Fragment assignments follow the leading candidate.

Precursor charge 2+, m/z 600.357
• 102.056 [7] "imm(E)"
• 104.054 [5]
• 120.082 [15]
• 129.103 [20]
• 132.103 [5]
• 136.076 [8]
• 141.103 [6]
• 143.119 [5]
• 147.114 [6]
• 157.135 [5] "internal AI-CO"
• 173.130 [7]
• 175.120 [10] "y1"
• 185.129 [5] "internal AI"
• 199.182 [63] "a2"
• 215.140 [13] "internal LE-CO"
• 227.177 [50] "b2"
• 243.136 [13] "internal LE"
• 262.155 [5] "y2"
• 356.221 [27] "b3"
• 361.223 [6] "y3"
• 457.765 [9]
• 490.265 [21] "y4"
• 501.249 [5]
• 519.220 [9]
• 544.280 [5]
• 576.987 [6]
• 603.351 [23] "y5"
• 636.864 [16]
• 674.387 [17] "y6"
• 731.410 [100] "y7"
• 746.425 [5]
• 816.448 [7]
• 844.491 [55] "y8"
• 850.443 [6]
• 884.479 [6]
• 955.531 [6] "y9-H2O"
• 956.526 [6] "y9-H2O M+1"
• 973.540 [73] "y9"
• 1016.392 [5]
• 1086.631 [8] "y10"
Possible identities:
* LLELGAIEVSR, 99%
Explained intensity: 77%
Backbone bonds with an ion: 10 of 10
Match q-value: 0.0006
Precursor neutral mass: 1198.699 Da
Order taken from the database: none

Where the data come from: Organism(s): Desulfofundulus sp. TPOSR. The sample: strain: TPOSR (DSM 110707); genome: GCF_011393055.1; material: cells; treatment: methanol (20 mM) as electron donor; time: mid-exponential phase. The digesting enzyme was trypsin. Acquired on Orbitrap Exploris 480 with HCD.